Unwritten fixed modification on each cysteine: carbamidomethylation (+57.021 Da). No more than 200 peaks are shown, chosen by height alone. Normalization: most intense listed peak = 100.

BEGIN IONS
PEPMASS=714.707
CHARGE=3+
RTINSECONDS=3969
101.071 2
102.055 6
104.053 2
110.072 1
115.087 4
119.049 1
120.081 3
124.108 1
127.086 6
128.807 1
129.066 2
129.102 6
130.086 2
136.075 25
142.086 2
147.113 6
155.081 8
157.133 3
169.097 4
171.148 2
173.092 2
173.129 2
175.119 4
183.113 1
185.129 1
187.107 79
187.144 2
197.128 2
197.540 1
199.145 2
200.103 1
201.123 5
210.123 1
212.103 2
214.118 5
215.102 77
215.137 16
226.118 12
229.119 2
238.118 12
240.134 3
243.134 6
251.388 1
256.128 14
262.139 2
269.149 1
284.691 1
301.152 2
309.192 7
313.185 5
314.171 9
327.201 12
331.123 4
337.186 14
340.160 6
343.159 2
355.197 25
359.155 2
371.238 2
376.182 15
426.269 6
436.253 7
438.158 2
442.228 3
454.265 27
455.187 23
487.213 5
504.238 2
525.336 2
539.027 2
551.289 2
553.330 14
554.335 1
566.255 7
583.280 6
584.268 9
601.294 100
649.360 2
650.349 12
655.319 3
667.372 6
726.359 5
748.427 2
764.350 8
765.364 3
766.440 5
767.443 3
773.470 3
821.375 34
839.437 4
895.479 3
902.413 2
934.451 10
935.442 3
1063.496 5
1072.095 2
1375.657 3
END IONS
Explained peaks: 147.11 y1 +K, 262.14 y2 +D, 376.18 y3 +N, 504.24 y4 +Q, 601.29 y5 +P, 301.15 y5 2+, 764.35 y6 +Y, 821.38 y7 +G, 934.45 y8 +L, 1063.50 y9 +E, 215.10 b2 +DV, 314.17 b3 +V, 129.10 y1-H2O, 130.09 y1-NH3, 359.16 y3-NH3, 487.21 y4-NH3, 583.28 y5-H2O, 584.27 y5-NH3, 551.29 b6-H2O, 650.35 b7-H2O, 187.11 a2, 127.09 internal PG-CO, 155.08 internal PG, 171.15 internal VV-CO, 173.13 internal TV-CO, 183.11 internal TV-H2O, 197.13 internal VP, 199.15 internal VV, 201.12 internal TV, 214.12 internal VN, 215.14 internal EL-CO, 226.12 internal PQ, 229.12 internal VE, 238.12 internal PGT-H2O, 243.13 internal EL, 256.13 internal PGT, 313.19 internal VVN, 340.16 internal PQN, 343.16 internal NVE, 355.20 internal VPGT, 442.23 internal VNVE, 454.27 internal PGTVV, 455.19 internal PQND, 553.33 internal PGTVVV, 101.07 immonium Q, 102.06 immonium E, 136.08 immonium Y, 554.34 internal PGTVVV isotope
Candidates: {"DVVPGTVVVNVELGYPQNDK": "confident"}
Elemental formula: C95H152N24O32; Monoisotopic mass: 2141.1004 Da; Intensity explained: 79%; Cleavages seen: 11 of 19; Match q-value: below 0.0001; Stretches of unproven order: D1-V2, P4-V11
Looks chimeric with: TNDVAGDGTTTATVLAYSMVR [z=3] - 175.12 y1, 331.12 b3, 655.32 y5, 726.36 y6, 839.44 y7

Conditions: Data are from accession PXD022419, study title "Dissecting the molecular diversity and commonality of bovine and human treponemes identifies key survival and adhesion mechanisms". enzyme=trypsin. The peptides were measured on Q Exactive.